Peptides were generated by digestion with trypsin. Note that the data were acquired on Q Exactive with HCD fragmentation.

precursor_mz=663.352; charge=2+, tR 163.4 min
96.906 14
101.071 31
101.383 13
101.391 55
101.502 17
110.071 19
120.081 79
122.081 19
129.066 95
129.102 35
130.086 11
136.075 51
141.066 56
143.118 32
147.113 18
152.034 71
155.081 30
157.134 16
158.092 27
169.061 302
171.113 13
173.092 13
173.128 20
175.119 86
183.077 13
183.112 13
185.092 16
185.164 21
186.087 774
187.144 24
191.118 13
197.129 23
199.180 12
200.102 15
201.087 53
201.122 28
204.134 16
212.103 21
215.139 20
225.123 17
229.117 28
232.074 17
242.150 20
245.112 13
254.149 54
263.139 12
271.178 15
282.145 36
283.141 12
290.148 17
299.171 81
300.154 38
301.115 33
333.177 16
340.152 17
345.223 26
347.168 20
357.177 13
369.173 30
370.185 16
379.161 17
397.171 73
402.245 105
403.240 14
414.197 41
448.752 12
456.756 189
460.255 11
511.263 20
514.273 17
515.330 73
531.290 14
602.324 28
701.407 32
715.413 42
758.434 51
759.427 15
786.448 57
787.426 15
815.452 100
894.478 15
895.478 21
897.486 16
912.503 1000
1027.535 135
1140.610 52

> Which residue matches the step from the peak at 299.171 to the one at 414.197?
They sit 115.026 apart, and that matches aspartate (D) (residue mass 115.027).

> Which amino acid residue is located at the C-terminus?
Arginine, symbol R.

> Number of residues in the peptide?
13 amino acid residues.

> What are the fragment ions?
y(1)+ +R = 175.119, y(3)+ +GL = 345.223, y(4)+ +G = 402.245, y(5)+ +L = 515.330, y(6)+ +W = 701.407, y(7)+ +G = 758.434, y(8)+ +G = 815.452, y(9)+ +P = 912.503, y(9)++ = 456.756, y(10)+ +D = 1027.535, y(10)++ = 514.273, y(11)+ +L = 1140.610, b(2)+ +GQ = 186.087, b(3)+ +L = 299.171, b(4)+ +D = 414.197, y(9)-NH3+ = 895.478, b(2)-NH3+ = 169.061, b(3)-NH3+ = 282.145, b(4)-NH3+ = 397.171, a(2)+ = 158.092, a(3)+ = 271.178, int LG-CO = 143.118, int PG = 155.081, int LG = 171.113, int LD-CO = 201.122, int PGG = 212.103, int LD = 229.117, int QL = 242.150, int QLD = 357.177, int PGGWL = 511.263, immonium Q = 101.071

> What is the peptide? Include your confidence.
GQLDPGGWLGGLR (99%)

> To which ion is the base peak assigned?
m/z 912.503 is due to y(9)+, that is, the last 9 residues (PGGWLGGLR), charge 1+.

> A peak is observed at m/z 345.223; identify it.
m/z 345.223 is assigned as y(3)+, that is, the last 3 residues (GLR), charge 1+.

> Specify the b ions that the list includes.
b2, b3 and b4.

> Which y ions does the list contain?
y1, y3, y4, y5, y6, y7, y8, y9, y10 and y11.